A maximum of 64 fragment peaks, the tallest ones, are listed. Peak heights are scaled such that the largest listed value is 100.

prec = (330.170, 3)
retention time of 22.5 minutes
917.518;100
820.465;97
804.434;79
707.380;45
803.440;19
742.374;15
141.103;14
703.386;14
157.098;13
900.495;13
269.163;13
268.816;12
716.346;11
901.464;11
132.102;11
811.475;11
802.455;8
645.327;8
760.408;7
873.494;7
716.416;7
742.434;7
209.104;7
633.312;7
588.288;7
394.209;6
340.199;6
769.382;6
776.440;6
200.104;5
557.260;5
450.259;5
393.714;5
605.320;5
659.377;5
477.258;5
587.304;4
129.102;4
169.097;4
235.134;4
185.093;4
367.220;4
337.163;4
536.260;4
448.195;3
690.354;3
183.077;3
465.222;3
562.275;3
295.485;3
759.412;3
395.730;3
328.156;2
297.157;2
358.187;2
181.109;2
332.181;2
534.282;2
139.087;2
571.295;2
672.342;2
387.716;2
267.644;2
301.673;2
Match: SPAQQHAHL - very likely
Modifications: none | Elemental formula: C42H65N15O13 | Calculated monoisotopic mass: 987.4886 Da | Observed mass: 987.488 Da | Residues the ladder does not order: A3-Q4
Peak identities:
132.102: y1
157.098: a2
185.093: b2
269.163: y2
340.199: y3
477.258: y4
588.288: y5-NH3
605.320: y5
716.346: y6-NH3
901.464: y8

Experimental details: The analysed material came from Homo sapiens. Sample details: material: lung tumor tissue; clinical group: non-small cell lung carcinoma; extract: MHC class I immunoprecipitation (W6/32), eluted peptides. Measurement was carried out with no protease digestion. Note that the instrument was orbitrap.